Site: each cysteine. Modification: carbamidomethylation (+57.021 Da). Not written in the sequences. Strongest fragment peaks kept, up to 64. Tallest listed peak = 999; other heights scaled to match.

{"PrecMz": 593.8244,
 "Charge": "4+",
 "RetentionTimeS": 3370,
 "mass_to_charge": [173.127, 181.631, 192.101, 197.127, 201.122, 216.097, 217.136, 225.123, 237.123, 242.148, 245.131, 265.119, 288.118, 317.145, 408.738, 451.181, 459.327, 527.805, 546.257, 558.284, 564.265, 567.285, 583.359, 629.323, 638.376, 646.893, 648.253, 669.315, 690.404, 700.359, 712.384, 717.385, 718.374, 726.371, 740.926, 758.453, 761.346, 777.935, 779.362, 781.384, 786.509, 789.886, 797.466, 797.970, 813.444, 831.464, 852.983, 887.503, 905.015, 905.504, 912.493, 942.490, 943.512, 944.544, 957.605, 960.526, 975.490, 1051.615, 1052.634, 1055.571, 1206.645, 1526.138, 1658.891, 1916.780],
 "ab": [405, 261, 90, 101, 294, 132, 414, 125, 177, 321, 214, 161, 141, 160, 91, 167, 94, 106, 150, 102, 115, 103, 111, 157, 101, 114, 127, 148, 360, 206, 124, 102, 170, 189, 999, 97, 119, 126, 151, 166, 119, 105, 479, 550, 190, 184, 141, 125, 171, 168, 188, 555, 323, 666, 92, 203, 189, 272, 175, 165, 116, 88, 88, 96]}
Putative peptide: YTADLSQITSQIHQLDVALKK
Reliability: 99%
Close rivals: n/a
Chemical formula: C105H174N28O34 | Monoisotopic mass: 2371.2747 Da | Precursor mass error: -2.6 ppm | Intensity explained: 38% | Cleavages seen: 10 of 20 | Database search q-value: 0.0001 | Protein: Endoplasmic reticulum junction formation protein lunapark (LNP1, P38878) | Stretches of unproven order: Y1-T2, A3-D4, S6-Q7, Q11-I12, H13-Q14, L15-V17, A18-K21
Annotation: y4 = 459.327, y7 +LDV = 786.509, y9 +HQ = 1051.615, y11++ +QI = 646.893, y12++ +S = 690.404, y13++ +T = 740.926, y14++ +I = 797.466, y16++ +SQ = 905.015, b2 +YT = 265.119, b4 +AD = 451.181, b5 +L = 564.265, b7 +SQ = 779.362, y11-NH3++ = 638.376, y15-NH3++ = 852.983, b5-H2O = 546.257, b7-H2O = 761.346, b9-H2O = 975.490, a2 = 237.123, int TAD = 288.118, int TSQ = 317.145, y14++ isotope = 797.970

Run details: The specimen is from Saccharomyces cerevisiae. The sample: strain: BY4741; material: isolated vacuoles; genotype: vps35 deletion; time: stationary phase. The protease used was trypsin. Instrument: Orbitrap Eclipse (fragmentation by HCD).